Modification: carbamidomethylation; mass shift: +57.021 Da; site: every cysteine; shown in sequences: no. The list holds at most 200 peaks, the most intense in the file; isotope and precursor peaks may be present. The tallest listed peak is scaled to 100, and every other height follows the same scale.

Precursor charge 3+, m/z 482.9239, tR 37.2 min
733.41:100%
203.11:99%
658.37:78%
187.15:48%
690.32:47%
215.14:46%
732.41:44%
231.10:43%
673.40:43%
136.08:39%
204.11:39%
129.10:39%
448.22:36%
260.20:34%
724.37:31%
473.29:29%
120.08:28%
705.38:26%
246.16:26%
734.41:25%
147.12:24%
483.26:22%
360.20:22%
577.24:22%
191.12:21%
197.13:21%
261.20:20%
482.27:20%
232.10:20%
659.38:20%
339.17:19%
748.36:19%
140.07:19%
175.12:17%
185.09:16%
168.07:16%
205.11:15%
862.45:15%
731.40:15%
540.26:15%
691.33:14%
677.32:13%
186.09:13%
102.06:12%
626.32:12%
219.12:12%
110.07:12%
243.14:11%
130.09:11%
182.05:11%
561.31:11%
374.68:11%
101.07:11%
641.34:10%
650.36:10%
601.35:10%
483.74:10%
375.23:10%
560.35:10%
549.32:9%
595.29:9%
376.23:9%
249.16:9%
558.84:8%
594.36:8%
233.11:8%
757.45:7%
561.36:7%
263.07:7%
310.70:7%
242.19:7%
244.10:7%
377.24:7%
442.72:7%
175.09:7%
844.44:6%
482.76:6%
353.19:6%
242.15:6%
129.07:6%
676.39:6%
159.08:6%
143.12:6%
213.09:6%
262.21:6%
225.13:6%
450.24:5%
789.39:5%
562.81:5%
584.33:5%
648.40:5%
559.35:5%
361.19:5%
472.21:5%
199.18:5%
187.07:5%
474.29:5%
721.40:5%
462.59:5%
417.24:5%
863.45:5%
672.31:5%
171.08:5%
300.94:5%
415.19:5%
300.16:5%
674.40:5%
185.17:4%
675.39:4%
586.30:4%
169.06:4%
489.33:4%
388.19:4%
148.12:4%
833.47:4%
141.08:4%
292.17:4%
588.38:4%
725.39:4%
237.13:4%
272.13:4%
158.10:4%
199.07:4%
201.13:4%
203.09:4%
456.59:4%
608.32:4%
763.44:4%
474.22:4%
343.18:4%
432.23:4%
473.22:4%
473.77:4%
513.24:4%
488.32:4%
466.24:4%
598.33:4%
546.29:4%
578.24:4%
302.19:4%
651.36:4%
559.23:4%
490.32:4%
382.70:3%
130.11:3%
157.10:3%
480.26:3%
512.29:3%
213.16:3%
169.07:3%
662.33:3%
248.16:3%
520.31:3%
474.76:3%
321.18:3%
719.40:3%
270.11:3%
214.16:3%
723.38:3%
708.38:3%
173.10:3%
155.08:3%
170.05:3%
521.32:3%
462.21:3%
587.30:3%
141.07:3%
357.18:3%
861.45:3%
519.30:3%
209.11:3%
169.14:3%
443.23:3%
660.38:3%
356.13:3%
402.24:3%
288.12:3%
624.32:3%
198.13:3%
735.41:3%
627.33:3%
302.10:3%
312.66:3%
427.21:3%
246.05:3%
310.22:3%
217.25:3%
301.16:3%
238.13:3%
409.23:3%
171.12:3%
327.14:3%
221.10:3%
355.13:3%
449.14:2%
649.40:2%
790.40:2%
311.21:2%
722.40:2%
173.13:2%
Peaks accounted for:
* 101.07 = Imm-Q
* 158.10 = y1-NH3
* 175.12 = y1
* 246.16 = y2
* 321.18 = y6-NH3++
* 343.18 = y3-NH3
* 360.20 = y3
* 462.21 = b4
* 473.29 = y4
* 513.24 = b5-CH4SO
* 559.23 = b5-H2O
* 577.24 = b5
* 578.24 = b5 isotope
* 584.33 = y5-NH3
* 601.35 = y5
* 626.32 = b6-CH4SO
* 627.33 = b6-CH4SO isotope
* 641.34 = y6-NH3
* 658.37 = y6
* 659.38 = y6 isotope
* 660.38 = y6 2nd isotope
* 662.33 = a6
* 672.31 = b6-H2O
* 690.32 = b6
* 691.33 = b6 isotope
* 725.39 = b7-CH4SO
* 757.45 = y7
* 789.39 = b7
* 790.40 = b7 isotope
Putative IDs:
* KM(ox)ADDLVGQINAR (firm)
PTMs: oxidation on M2; Theoretical neutral mass: 1445.7297 Da; Share of listed intensity explained: 18%; Cleavages seen: 9 of 12; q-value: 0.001; Protein match: Toxic anion resistance protein (yaaN, A0A1D2LUV1); Protein's organism: Brochothrix thermosphacta; Stretches of unproven order: K1-D4

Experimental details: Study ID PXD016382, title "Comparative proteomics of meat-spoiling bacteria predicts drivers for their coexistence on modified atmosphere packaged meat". Recorded for this sample: material: bacterial cells; medium: meat simulation medium; time: exponential growth phase. For digestion, trypsin was used. Peptides were fragmented with HCD and the spectra were recorded on Q Exactive HF-X.